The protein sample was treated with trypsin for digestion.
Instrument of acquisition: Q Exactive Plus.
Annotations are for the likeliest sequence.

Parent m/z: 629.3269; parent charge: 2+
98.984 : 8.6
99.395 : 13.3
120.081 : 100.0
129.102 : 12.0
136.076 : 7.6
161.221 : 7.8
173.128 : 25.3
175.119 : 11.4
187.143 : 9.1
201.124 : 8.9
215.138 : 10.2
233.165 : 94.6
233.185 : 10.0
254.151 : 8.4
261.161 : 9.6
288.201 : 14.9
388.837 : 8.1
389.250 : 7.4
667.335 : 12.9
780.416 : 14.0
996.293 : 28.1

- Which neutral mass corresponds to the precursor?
  It comes to 1256.639 Da, via (m/z − 1.00728) × 2.

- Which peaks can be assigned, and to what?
  m/z 175.119: y1+ +R
m/z 288.201: y2+ +I
m/z 389.250: y3+ +T
m/z 667.335: y5+ +YD
m/z 780.416: y6+ +L
m/z 201.124: b2+ +VT
m/z 173.128: a2+
m/z 136.076: immonium Y

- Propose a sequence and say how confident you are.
  VTNYLYDTIR
Certainty: 99%

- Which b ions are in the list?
  b2.

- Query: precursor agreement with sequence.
  The calculated value is m/z 629.3273, and the resulting error is -0.7 ppm.

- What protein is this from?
  TBC1 domain family member 15 (tbc1d15.S, A0A8J0UXU8), residues 234 to 243 (not unique: other genes encoding it, 2).